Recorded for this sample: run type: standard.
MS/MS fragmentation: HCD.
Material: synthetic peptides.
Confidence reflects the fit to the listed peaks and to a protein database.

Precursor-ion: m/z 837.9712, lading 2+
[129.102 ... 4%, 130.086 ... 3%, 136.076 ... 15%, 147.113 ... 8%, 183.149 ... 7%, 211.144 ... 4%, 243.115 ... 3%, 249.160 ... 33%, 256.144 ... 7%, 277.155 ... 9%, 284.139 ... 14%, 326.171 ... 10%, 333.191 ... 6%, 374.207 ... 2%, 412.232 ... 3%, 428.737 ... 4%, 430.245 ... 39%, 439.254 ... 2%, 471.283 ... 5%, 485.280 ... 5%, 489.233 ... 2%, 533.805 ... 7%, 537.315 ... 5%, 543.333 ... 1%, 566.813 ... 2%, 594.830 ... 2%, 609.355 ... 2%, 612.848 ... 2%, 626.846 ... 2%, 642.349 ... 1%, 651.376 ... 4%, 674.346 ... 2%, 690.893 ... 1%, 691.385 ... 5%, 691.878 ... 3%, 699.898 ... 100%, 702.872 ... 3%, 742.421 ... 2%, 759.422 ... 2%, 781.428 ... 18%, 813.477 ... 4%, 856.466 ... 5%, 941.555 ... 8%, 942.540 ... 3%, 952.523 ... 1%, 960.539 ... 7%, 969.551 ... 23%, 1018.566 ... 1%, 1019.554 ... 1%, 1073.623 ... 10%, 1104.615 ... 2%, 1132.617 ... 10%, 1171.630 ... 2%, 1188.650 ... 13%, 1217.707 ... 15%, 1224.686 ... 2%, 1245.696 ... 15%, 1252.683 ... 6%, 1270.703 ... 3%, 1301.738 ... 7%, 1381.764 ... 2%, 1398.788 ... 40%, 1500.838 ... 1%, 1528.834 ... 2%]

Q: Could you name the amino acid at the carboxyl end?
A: K (lysine).

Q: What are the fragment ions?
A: 699.898: y11++, 1398.788: y11+, 430.245: y3+, 249.160: a2+, 781.428: y12++, 136.076: Y immonium, 1217.707: a10+, 1245.696: b10+, 284.139: int. PW, 1188.650: y9+, 326.171: int. PLD, 1073.623: y8+, 1132.617: b9+, 277.155: b2+, 147.113: y1+, 256.144: int. PW-CO, 960.539: y7+, 1301.738: y10+, 183.149: int. PL-CO, 333.191: y2+, 691.385: y11-NH3++, 537.315: y8++, 813.477: y6+, 651.376: y10++, 129.102: y1-H2O+, 211.144: int. PL, 130.086: y1-NH3+, 412.232: y3-H2O+, 374.207: b3+, 1104.615: a9+, 439.254: int. PLDL, 594.830: y9++, 1381.764: y11-NH3+, 566.813: b9++, 1171.630: y9-NH3+, 742.421: int. PLDLFR, 1528.834: b12+, 489.233: int. YPLD, 1500.838: a12+, 690.893: y11-H2O++, 1018.566: b8+, 543.333: y4+

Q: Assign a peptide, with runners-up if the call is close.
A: IYPLDLFRNIPWK
Confidence: very high
Next best: none

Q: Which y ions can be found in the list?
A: y1, y2, y3, y4, y6, y7, y8, y9, y10, y11 and y12.